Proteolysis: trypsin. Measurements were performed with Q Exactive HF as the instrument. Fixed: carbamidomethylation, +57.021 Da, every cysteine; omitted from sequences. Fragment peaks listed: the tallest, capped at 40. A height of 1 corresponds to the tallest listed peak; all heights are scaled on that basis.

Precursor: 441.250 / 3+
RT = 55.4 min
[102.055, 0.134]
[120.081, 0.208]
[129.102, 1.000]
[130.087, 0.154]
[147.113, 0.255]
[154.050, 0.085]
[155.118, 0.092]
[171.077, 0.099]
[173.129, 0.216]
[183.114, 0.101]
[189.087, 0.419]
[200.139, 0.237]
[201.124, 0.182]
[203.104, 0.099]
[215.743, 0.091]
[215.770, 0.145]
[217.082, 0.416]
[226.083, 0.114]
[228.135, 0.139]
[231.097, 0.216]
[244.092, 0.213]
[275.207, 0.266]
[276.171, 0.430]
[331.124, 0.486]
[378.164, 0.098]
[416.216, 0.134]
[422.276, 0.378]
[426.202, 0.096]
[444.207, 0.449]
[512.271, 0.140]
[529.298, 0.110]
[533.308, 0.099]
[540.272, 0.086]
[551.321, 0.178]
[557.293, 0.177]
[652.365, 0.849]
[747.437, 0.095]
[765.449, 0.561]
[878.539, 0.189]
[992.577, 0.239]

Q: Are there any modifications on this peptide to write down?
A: None to report.

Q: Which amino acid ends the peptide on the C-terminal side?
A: That is lysine (K).

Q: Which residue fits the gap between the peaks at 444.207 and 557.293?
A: That is a gap of 113.086, so it matches leucine or isoleucine (L/I) (residue mass 113.084).

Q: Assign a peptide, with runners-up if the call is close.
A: LSENLLTEFKK
Estimated probability: 99%

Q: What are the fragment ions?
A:
E immonium: 102.055
F immonium: 120.081
y1-H2O: 129.102
y1-NH3: 130.087
y1: 147.113
a2: 173.129
b2-H2O: 183.114
internal-SE-CO: 189.087
internal-NL-CO: 200.139
b2: 201.124
internal-TE-CO: 203.104
internal-SE: 217.082
internal-EN-H2O: 226.083
internal-NL: 228.135
internal-TE: 231.097
internal-EN: 244.092
y2: 275.207
internal-FK: 276.171
internal-SEN: 331.124
internal-TEF: 378.164
a4: 416.216
y3: 422.276
b4-H2O: 426.202
b4: 444.207
a5: 529.298
y4-H2O: 533.308
y4: 551.321
b5: 557.293
y5: 652.365
y6-H2O: 747.437
y6: 765.449
y7: 878.539
y8: 992.577